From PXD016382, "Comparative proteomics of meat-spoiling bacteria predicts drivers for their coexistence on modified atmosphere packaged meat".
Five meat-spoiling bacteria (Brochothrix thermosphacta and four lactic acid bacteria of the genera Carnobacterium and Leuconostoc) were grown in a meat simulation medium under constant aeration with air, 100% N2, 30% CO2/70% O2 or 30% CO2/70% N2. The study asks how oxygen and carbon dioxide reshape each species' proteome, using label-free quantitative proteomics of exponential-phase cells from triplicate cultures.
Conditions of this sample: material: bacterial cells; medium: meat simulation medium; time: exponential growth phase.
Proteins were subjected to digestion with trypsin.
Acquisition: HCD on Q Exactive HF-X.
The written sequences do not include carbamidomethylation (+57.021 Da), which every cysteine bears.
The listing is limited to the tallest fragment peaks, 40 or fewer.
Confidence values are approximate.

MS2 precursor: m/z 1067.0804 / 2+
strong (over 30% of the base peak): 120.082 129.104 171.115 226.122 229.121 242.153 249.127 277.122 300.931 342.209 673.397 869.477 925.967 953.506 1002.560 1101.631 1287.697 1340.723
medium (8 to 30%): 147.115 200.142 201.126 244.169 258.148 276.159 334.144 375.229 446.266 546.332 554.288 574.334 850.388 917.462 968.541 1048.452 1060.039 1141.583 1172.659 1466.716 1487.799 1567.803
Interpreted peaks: 953.506 = y16++, 129.104 = y1-H2O, 147.115 = y1, 200.142 = a2, 1567.803 = y13
Sequence: NLPQIDTYTQEILDLQTK [60%]